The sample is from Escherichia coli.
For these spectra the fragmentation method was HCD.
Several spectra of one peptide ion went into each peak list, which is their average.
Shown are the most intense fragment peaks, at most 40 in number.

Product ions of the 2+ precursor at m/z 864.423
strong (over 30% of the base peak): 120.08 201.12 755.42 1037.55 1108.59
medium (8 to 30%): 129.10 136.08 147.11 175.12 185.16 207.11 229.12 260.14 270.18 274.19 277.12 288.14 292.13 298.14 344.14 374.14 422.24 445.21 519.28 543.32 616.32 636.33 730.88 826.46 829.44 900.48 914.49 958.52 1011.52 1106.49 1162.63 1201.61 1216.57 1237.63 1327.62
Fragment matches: [(147.11, "y1"), (422.24, "y3"), (755.42, "y6"), (826.46, "y7"), (1037.55, "y9"), (519.28, "y9++"), (1108.59, "y10"), (1237.63, "y11"), (229.12, "b2"), (344.14, "b3"), (129.10, "y1-H2O"), (201.12, "a2"), (277.12, "internal FE"), (298.14, "internal EAP"), (445.21, "internal FEAP"), (616.32, "internal PNAPHV"), (120.08, "F immonium")]
ID: DIS(fo)FEAPNAPHVFQK
Est. probability: 98%
Other contenders: none
Modified residues: formylation on S3
Theoretical neutral mass: 1726.8315 Da
Protein match: Protein-export protein SecB (secB, P0AG86)
Stretches of unproven order: D1-I2, P7-N8, P10-V12, F13-Q14